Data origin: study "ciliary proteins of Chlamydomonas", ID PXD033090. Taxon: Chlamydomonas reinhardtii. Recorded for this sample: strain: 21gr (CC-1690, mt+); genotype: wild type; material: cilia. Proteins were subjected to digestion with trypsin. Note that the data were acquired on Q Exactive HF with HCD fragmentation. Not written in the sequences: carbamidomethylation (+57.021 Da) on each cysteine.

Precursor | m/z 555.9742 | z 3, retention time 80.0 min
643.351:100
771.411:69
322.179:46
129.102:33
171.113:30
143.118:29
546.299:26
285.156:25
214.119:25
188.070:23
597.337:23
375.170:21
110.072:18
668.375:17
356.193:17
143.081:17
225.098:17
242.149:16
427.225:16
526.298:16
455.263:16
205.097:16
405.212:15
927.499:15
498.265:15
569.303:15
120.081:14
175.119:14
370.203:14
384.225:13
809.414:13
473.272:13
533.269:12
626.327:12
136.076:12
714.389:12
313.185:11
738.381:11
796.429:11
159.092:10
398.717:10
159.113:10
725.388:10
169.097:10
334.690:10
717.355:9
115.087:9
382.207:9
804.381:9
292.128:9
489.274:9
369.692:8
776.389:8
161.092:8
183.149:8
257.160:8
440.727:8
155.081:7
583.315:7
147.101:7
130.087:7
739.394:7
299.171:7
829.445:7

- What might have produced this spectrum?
  VAAAAAAAAAGVGAPGSGLGR
Conf.: 0.99

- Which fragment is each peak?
  y1 +R 175.119 | y5 489.274 | y6 +G 546.299 | y7 +P 643.351 | y7^2 322.179 | y8 +A 714.389 | y9 +G 771.411 | y11 +GV 927.499 | b2 +VA 171.113 | b3 +A 242.149 | b4 +A 313.185 | b5 +A 384.225 | b6 +A 455.263 | b7 +A 526.298 | b8 +A 597.337 | b9 +A 668.375 | b11 +AG 796.429 | y7-NH3 626.327 | y10-NH3^2 427.225 | y19-H2O^2 739.394 | a2 143.118 | int. AA-CO 115.087 | int. AA 143.081 | int. PG 155.081 | int. AP 169.097 | int. AAA 214.119 | int. AAAA 285.156 | int. AAGV 299.171